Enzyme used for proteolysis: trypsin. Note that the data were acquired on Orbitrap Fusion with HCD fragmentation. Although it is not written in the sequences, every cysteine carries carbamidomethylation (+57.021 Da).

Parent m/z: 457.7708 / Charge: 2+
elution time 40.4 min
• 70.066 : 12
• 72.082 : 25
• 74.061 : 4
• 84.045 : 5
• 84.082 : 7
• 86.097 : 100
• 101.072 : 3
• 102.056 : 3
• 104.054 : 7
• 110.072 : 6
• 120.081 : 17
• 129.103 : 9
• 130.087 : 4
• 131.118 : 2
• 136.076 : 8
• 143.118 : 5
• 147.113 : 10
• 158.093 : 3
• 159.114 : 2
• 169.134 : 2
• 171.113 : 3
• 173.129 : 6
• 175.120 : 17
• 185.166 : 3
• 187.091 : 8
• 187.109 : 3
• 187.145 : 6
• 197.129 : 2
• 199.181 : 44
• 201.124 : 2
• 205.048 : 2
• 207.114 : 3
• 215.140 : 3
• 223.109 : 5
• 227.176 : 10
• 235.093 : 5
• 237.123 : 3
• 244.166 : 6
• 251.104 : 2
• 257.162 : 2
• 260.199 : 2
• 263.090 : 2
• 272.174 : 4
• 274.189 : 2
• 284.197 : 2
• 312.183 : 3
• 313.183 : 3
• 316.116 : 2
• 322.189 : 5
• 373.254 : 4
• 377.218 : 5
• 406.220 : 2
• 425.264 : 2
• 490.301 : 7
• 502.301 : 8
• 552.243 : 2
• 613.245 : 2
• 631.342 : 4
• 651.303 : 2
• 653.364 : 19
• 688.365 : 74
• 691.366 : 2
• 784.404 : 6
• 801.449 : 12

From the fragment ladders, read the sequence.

The precursor is at m/z 457.7708, its charge is 2+, and its neutral mass is 913.527 Da.

The y ladder begins at 19.018 (water plus a proton) and is read from the C-terminus:
y1 175.120: +156.102 = R
y2 274.189: +99.069 = V
y3 373.254: +99.065 = V
y4 502.301: +129.047 = E
y5 631.342: +129.041 = E
y6 688.365: +57.023 = G
y7 801.449: +113.084 = L/I
Spacing between the final y ion and MH+: 113.09 = L/I

b series read N-terminus first; origin at a proton (1.007):
b2 227.176: +226.169 = a mass that would fit L/I + L/I
b3 284.197: +57.021 = G

LLGEEVVR matches; calculated mass 913.523 Da. The masses do not tell L from I, so that choice is not read from the ladders.

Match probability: 0.99
Fragment ions:
72.082,imm. V
84.045,imm. E-H2O
86.097,imm. L/I
102.056,imm. E
143.118,int. LG-CO
158.093,y1-NH3+
171.113,int. LG
175.120,y1+
199.181,a2+
227.176,b2+
257.162,y2-NH3+
274.189,y2+
284.197,b3+
316.116,int. GEE
373.254,y3+
502.301,y4+
631.342,y5+
688.365,y6+
801.449,y7+